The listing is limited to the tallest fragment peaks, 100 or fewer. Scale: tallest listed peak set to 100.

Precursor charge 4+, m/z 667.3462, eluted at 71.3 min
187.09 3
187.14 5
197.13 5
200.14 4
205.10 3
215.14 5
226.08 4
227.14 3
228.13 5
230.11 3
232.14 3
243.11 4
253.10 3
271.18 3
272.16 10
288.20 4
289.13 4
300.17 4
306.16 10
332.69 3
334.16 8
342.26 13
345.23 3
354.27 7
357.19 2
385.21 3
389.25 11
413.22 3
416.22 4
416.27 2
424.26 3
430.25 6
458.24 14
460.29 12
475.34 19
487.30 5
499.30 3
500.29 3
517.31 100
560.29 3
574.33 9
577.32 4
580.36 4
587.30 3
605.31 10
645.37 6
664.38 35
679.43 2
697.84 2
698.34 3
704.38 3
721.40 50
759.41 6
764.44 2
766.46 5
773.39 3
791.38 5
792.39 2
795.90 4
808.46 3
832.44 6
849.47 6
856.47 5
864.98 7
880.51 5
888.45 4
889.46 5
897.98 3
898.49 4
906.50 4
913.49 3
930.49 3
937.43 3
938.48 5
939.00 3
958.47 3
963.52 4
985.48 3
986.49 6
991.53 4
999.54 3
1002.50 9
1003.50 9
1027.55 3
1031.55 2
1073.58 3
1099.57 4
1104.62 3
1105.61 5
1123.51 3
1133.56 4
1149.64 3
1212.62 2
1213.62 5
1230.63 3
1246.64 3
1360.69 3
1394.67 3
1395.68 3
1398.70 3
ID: TGLWFWM(ox)NSVRPVLNQGFGATIR (98%)
PTMs: oxidation on M7
Calculated monoisotopic mass: 2665.3587 Da
Precursor error: -1.1 ppm
Order not shown by the fragments: T1-L3, N8-S9, V10-R11, P12-V13
Ion assignments: y(2) at 288.20, y(3) at 389.25, y(4) at 460.29, y(5) at 517.31, y(6) at 664.38, y(6)^2 at 332.69, y(7) at 721.40, y(8) at 849.47, y(9) at 963.52, y(14)^2 at 764.44, y(16)^2 at 864.98, y(17)^2 at 938.48, y(18)^2 at 1031.55, b(3) at 272.16, b(4) at 458.24, b(5) at 605.31, b(6) at 791.38, b(11) at 1394.67, b(11)^2 at 697.84, b(13)^2 at 795.90, b(22)^2 at 1246.64, y(2)-NH3 at 271.18, y(5)-H2O at 499.30, y(5)-NH3 at 500.29, y(7)-NH3 at 704.38, y(8)-NH3 at 832.44, y(16)-NH3^2 at 856.47, y(17)-CH4SO^2 at 906.50, y(18)-CH4SO^2 at 999.54, b(5)-H2O at 587.30, b(6)-H2O at 773.39, a(4) at 430.25, a(5) at 577.32, precursor^3 at 889.46, internal TI-CO at 187.14, internal PV at 197.13, internal LN-CO at 200.14, internal GF at 205.10, internal TI at 215.14, internal LN at 228.13, internal GAT at 230.11, internal NQ at 243.11, internal LW at 300.17, internal WF-CO at 306.16, internal WF at 334.16, internal GLW at 357.19, internal PVLN at 424.26, b(11)^2 iso1 at 698.34, b(11) iso1 at 1395.68

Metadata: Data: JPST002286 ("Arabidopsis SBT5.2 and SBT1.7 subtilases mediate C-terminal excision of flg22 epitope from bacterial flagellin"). Sample conditions: organism: Arabidopsis thaliana; strain: Columbia; material: submerged culture medium; genotype: wild type; medium: B5 liquid medium with 1% sucrose; extract: Lys-C/trypsin digest. Digested with trypsin. These are HCD spectra acquired on Q Exactive.